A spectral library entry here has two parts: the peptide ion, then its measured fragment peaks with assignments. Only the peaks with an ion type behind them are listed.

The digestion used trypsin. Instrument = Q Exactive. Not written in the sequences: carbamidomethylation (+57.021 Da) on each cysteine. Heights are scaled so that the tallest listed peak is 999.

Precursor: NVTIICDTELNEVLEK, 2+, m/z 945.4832
- 147.113(71) [y1]
- 186.124(425) [a2]
- 187.144(174) [internal-TI-28]
- 197.092(40) [b2-17]
- 214.119(491) [b2]
- 215.140(162) [internal-TI]
- 228.135(43) [internal-LN]
- 244.094(34) [internal-NE]
- 258.145(61) [y2-18]
- 274.122(36) [internal-IC]
- 276.066(35) [internal-CD]
- 276.156(67) [y2]
- 287.172(34) [a3]
- 297.156(999) [b3-18]
- 298.141(32) [b3-17]
- 315.166(302) [b3]
- 343.162(56) [internal-NEV]
- 357.178(46) [internal-ELN]
- 377.114(41) [internal-CDT]
- 389.150(40) [internal-ICD]
- 389.240(169) [y3]
- 410.240(493) [b4-18]
- 428.251(82) [b4]
- 456.247(40) [internal-LNEV]
- 488.308(137) [y4]
- 506.157(67) [internal-CDTE]
- 541.335(47) [b5]
- 617.352(91) [y5]
- 731.394(260) [y6]
- 844.477(213) [y7]
- 973.522(123) [y8]
- 1074.575(280) [y9]
- 1189.596(387) [y10]
- 1349.628(862) [y11]
- 1444.696(53) [y12-18]
- 1462.713(781) [y12]
- 1575.800(183) [y13]
- 1676.844(129) [y14]
Assignment confidence: 99%

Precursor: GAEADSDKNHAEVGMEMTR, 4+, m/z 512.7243
- 102.055(999) [E immonium]
- 104.053(642) [M immonium]
- 110.071(457) [H immonium]
- 129.066(848) [b2]
- 158.091(217) [y1-17]
- 175.118(903) [y1]
- 258.107(153) [b3]
- 259.140(309) [y2-17]
- 276.165(338) [y2]
- 407.206(864) [y3]
- 518.236(390) [y4-18]
- 536.249(836) [y4]
- 667.289(79) [y5]
- 691.294(86) [b14^2+]
- 724.308(710) [y6]
- 823.377(286) [y7]
- 952.416(277) [y8]
- 1023.455(196) [y9]
- 1079.438(113) [b11-17]
- 1225.498(269) [b12]
Assignment confidence: 99%

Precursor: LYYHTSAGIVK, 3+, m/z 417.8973
- 110.072(781) [H immonium]
- 129.103(666) [y1-18]
- 130.087(349) [y1-17]
- 136.076(999) [Y immonium]
- 147.113(502) [y1]
- 216.098(51) [internal-SAG]
- 246.181(196) [y2]
- 249.160(186) [a2]
- 277.155(29) [b2]
- 317.146(61) [internal-TSAG]
- 464.192(54) [internal-YYH]
- 487.322(52) [y5]
- 574.353(105) [y6]
- 675.403(240) [y7]
- 794.452(263) [y8-18]
- 812.462(181) [y8]
Assignment confidence: 99%

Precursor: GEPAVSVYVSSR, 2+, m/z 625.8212
- 102.055(67) [E immonium]
- 136.075(317) [Y immonium]
- 141.102(419) [internal-PA-28]
- 143.117(34) [internal-AV-28]
- 159.076(139) [a2]
- 159.112(33) [internal-VS-28]
- 169.097(756) [internal-PA]
- 171.112(108) [internal-AV]
- 175.118(128) [y1]
- 187.071(85) [b2]
- 187.107(57) [internal-VS]
- 235.143(99) [internal-VY-28]
- 262.149(27) [y2]
- 263.137(63) [internal-VY]
- 268.165(197) [internal-PAV]
- 284.124(123) [b3]
- 332.155(82) [y3-17]
- 349.182(69) [y3]
- 350.170(61) [internal-SVY]
- 355.159(52) [b4]
- 355.197(38) [internal-PAVS]
- 431.226(29) [y4-17]
- 448.250(51) [y4]
- 611.313(311) [y5]
- 710.381(200) [y6]
- 797.414(999) [y7]
- 896.480(601) [y8]
- 967.517(352) [y9]
- 1064.571(193) [y10]
Assignment confidence: 99%